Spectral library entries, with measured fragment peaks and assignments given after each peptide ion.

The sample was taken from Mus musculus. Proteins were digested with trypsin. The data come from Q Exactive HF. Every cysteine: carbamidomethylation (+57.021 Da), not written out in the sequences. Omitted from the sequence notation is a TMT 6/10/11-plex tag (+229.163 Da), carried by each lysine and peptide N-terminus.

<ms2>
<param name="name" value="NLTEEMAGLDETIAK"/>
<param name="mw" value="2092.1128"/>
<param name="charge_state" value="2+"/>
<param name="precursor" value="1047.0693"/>
<m_z>104.053 171.113 173.150 175.157 186.153 188.160 213.088 230.171 231.098 245.077 247.197 248.181 273.213 286.140 313.244 316.219 328.114 344.213 345.197 346.125 357.177 360.140 376.276 429.303 447.314 457.298 514.320 530.352 540.337 558.346 560.398 643.364 659.394 661.446 669.376 670.368 687.389 772.479 788.437 790.490 798.420 799.406 816.432 905.516 919.480 947.472 990.518 1018.505 1018.603 1075.528 1075.627 1076.515 1077.532 1146.660 1188.623 1189.615 1277.693 1303.642 1406.729 1407.740 1432.691 1516.719 1534.740 1637.827</m_z>
<i>2 2 7 6 5 10 2 100 3 4 5 2 3 3 3 16 2 69 2 3 3 3 48 24 47 37 6 6 4 24 13 3 12 13 5 3 29 6 12 16 2 4 57 9 6 24 2 14 2 13 7 8 3 7 3 4 4 9 2 2 3 2 3 2</i>
<label>"Imm-M" "internal-GL" "" "" "" "" "internal-TE-H2O" "cleaved tag" "internal-TE" "internal-DE" "" "" "" "internal-GLD" "" "a1" "internal-DET-H2O" "b1" "" "internal-DET" "internal-AGLD" "internal-TEE" "y1" "a2" "y2" "b2" "" "a3" "b3-H2O" "b3" "y3" "" "a4" "y4" "b4-H2O" "b4-NH3" "b4" "y5-H2O" "a5" "y5" "b5-H2O" "b5-NH3" "b5" "y6" "a6" "b6" "a7" "b7" "y7" "b8" "y8" "" "" "y9" "b9" "" "y10" "b10" "" "" "b11" "b12-NH3" "" ""</label>
</ms2>
Confidence: confident, 99%

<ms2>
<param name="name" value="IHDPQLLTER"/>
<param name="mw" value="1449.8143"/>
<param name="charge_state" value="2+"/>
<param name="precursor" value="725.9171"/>
<m_z>101.072 110.072 112.087 115.087 116.071 156.123 158.093 158.136 159.133 173.150 175.119 176.160 181.109 186.153 188.160 198.124 203.103 226.119 229.186 230.170 231.097 242.150 253.093 269.125 287.135 298.174 304.162 315.260 339.203 341.146 343.254 346.699 355.213 376.277 388.182 396.732 405.210 410.730 424.292 452.287 452.319 454.230 480.314 497.340 518.295 523.356 544.310 553.335 591.290 595.341 615.390 631.383 692.395 812.462 820.452 838.480 839.467 856.490 905.540 933.539 1108.575 1109.580 1293.702 1294.709</m_z>
<i>6 16 5 6 4 2 6 3 3 3 34 7 3 4 7 3 3 29 2 100 4 2 16 3 3 4 3 28 25 4 25 3 6 4 3 7 4 14 3 6 3 2 11 2 4 3 4 2 2 43 3 3 2 7 5 4 6 96 2 2 4 5 4 4</i>
<label>"Imm-Q" "Imm-H" "Imm-R-NH3" "" "" "" "y1-NH3" "" "" "" "y1" "" "" "" "" "internal-PQ-CO" "internal-TE-CO" "internal-PQ" "" "cleaved tag" "internal-TE" "internal-QL" "internal-HD" "" "y2-NH3" "" "y2" "a1" "internal-PQL" "internal-DPQ" "b1" "" "" "" "y3-NH3" "" "y3" "b5++" "" "internal-PQLL" "a2" "internal-DPQL" "b2" "" "y4" "" "" "internal-PQLLT" "" "b3" "" "y5" "b4" "" "b5" "y7-H2O" "y7-NH3" "y7" "a6" "b6" "y9" "y9 isotope" "" ""</label>
</ms2>
Confidence: confident, 99%

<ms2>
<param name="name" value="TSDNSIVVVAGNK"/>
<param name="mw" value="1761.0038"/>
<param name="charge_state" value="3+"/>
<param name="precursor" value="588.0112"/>
<m_z>110.072 112.076 136.076 138.091 143.118 145.101 164.107 171.113 171.149 173.150 175.157 186.153 199.144 226.118 229.168 230.156 230.170 267.134 313.243 315.207 330.271 331.218 349.668 353.682 358.674 367.680 376.276 401.218 401.712 415.217 418.250 424.222 442.248 470.757 473.293 473.329 485.313 490.319 491.250 515.302 529.790 533.277 547.341 570.368 601.351 618.378 619.329 641.313 647.321 704.343 706.358 716.342 717.446 733.348 734.353 801.434 816.517 819.442 829.428 830.421 847.438 918.509 946.505 1045.572</m_z>
<i>5 3 2 1 4 1 1 3 15 1 2 2 11 1 2 2 61 3 3 2 1 5 1 3 15 7 28 2 1 6 4 3 1 1 3 6 3 15 1 9 1 25 64 5 1 50 1 1 29 2 21 46 19 2 100 1 6 23 8 3 65 3 35 5</i>
<label>"" "" "" "" "internal-VA-CO" "" "" "internal-VA" "internal-VV-CO" "" "" "" "internal-VV" "" "" "" "cleaved tag" "" "" "" "" "b1" "" "" "" "" "y1" "" "" "" "b2" "" "" "" "y2-NH3" "" "" "y2" "" "" "" "b3" "y3" "" "y4-NH3" "y4" "a4" "" "b4" "" "a5" "b5-H2O" "y5" "" "b5" "" "y6" "a6" "b6-H2O" "" "b6" "a7" "b7" "b8"</label>
</ms2>
Confidence: confident, 99%

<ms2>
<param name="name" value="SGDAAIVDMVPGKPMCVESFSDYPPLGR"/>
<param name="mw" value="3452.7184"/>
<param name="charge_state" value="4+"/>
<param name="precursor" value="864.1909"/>
<m_z>102.055 104.053 110.072 120.081 136.076 175.119 183.149 215.103 227.103 230.170 232.140 316.167 328.186 372.708 376.276 382.245 389.130 408.273 415.287 422.242 442.278 479.297 484.345 489.251 501.324 512.340 522.304 539.331 543.868 557.867 558.368 560.289 586.414 603.331 616.378 622.387 630.323 631.326 663.908 702.394 716.415 731.408 740.436 744.410 771.316 815.542 817.419 842.814 843.479 844.847 886.367 904.453 958.506 959.895 963.414 973.538 995.412 1089.546 1128.576 1133.565 1138.551 1199.627 1564.738 1754.797</m_z>
<i>3 18 7 12 9 13 6 8 4 46 5 5 7 8 12 4 5 20 4 6 8 7 12 18 15 25 9 25 5 5 5 21 4 7 10 11 3 100 4 49 5 4 3 46 5 4 4 5 8 4 4 5 55 7 3 4 9 8 3 14 5 10 5 5</i>
<label>"Imm-E" "Imm-M" "" "Imm-F" "Imm-Y" "y1" "" "internal-VD" "" "cleaved tag" "y2" "" "internal-IVD" "" "" "" "internal-PMC" "" "internal-GK" "" "y4" "" "" "b3" "" "internal-PGK" "y5-NH3" "y5" "" "" "" "b4" "" "a5" "" "" "" "b5" "" "y6" "a6" "" "internal-PGKPM" "b6" "" "" "y7" "" "b7" "" "" "y8" "b8" "" "" "" "" "b9" "" "y18++" "y10" "" "" "y15"</label>
</ms2>
Confidence: confident, 99%

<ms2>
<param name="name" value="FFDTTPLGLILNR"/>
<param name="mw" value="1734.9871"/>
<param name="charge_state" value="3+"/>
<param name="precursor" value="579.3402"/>
<m_z>102.068 110.072 115.076 115.087 120.081 133.086 143.118 158.093 167.056 171.113 175.119 177.112 183.149 183.158 199.071 199.181 211.144 227.176 228.134 230.171 239.095 256.150 268.166 272.136 284.197 285.010 287.008 289.163 299.063 349.245 353.255 355.070 357.067 368.193 376.275 377.239 381.250 385.219 388.264 402.247 403.209 406.275 412.215 494.334 496.313 515.331 524.309 601.348 602.373 628.415 638.336 639.335 685.437 696.358 712.387 722.373 740.382 769.412 797.404 798.522 813.437 823.420 841.431 895.574</m_z>
<i>12 3 4 3 19 22 4 8 8 8 31 3 49 3 4 3 12 8 3 57 8 4 25 17 20 10 8 8 8 13 11 4 9 3 12 38 14 9 4 24 12 27 3 4 7 28 28 3 4 10 3 100 88 10 9 30 34 3 15 33 13 24 21 36</i>
<label>"" "" "" "" "Imm-F" "" "internal-LG-CO" "y1-NH3" "" "internal-LG" "y1" "" "internal-PL-CO" "" "" "internal-LI-CO" "internal-PL" "internal-LI" "internal-LN" "cleaved tag" "" "" "internal-PLG" "y2-NH3" "internal-LGL" "" "" "y2" "" "a1" "" "" "" "" "" "b1" "internal-PLGL" "y3-NH3" "" "y3" "" "" "" "internal-PLGLI" "a2" "y4" "b2" "" "" "y5" "" "b3" "y6" "" "a4" "b4-H2O" "b4" "" "" "y7" "a5" "b5-H2O" "b5" "y8"</label>
</ms2>
Confidence: confident, 99%

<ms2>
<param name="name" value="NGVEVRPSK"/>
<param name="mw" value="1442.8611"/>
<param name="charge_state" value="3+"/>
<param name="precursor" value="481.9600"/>
<m_z>102.055 110.072 112.087 115.087 148.087 156.123 157.097 158.092 159.133 165.113 170.121 173.150 175.119 175.156 176.160 183.113 186.153 188.160 230.170 239.150 247.152 247.197 248.181 253.094 280.174 325.131 327.140 328.137 339.234 342.178 344.213 366.245 367.229 376.276 384.256 394.277 401.235 408.269 410.271 442.762 459.277 463.308 472.308 500.303 543.809 560.361 576.370 601.353 604.367 629.346 636.369 643.379 643.877 644.381 644.880 660.417 661.416 699.436 728.419 745.444 1129.628 1131.624 1133.635 1135.638</m_z>
<i>2 5 3 3 2 1 1 1 1 2 2 11 5 8 9 1 4 6 100 3 2 2 1 2 1 1 2 1 24 1 3 3 69 7 14 6 6 5 27 2 2 6 3 7 3 13 2 3 2 11 2 1 2 3 6 1 1 2 2 1 1 2 3 3</i>
<label>"Imm-E" "" "Imm-R-NH3" "" "" "" "" "" "" "" "" "" "" "" "" "" "" "" "cleaved tag" "" "" "" "" "" "" "" "" "" "" "" "b1" "" "" "y1" "" "" "b2" "y5++" "" "b6++" "" "y2" "a3" "b3" "" "y3" "" "a4" "" "b4" "" "" "" "" "" "" "" "y4-NH3" "b5" "" "" "" "" ""</label>
</ms2>
Confidence: fairly confident, 90%